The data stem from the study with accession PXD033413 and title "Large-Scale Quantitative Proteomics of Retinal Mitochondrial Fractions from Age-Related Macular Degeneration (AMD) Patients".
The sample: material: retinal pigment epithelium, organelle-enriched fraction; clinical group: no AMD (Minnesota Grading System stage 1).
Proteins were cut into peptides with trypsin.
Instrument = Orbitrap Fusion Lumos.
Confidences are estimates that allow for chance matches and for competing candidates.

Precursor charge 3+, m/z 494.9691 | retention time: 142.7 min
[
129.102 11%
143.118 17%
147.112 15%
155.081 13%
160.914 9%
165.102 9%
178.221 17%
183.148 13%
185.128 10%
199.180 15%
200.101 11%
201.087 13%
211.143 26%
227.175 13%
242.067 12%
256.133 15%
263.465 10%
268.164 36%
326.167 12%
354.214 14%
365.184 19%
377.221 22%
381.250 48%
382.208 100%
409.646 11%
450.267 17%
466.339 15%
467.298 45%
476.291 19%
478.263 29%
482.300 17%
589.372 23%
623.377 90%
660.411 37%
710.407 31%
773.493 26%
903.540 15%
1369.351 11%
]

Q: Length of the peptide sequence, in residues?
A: Peptide length = 14 residues.

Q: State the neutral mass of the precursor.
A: The expression (m/z − 1.00728) × 3 evaluates to 1481.885 Da.

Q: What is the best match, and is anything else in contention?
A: ILASPVELALVVMK - 99%

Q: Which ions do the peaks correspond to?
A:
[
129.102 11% y1-H2O
143.118 17% ?
147.112 15% y1
155.081 13% ?
160.914 9% ?
165.102 9% ?
178.221 17% ?
183.148 13% ?
185.128 10% ?
199.180 15% a2
200.101 11% ?
201.087 13% ?
211.143 26% ?
227.175 13% b2
242.067 12% ?
256.133 15% ?
263.465 10% ?
268.164 36% ?
326.167 12% ?
354.214 14% ?
365.184 19% ?
377.221 22% y3
381.250 48% ?
382.208 100% ?
409.646 11% ?
450.267 17% ?
466.339 15% ?
467.298 45% ?
476.291 19% y4
478.263 29% ?
482.300 17% b5
589.372 23% y5
623.377 90% internal PVELAL
660.411 37% y6
710.407 31% b7
773.493 26% y7
903.540 15% ?
1369.351 11% ?
]

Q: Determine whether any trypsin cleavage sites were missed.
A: Count: 0.

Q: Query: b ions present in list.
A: b2, b5 and b7.

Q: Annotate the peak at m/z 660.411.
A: That peak, m/z 660.411, is y6: the last 6 residues (ALVVMK), charge 1+.

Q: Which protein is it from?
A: UDP-glucose:glycoprotein glucosyltransferase 1 (UGGT1, Q9NYU2), residues 334 to 347.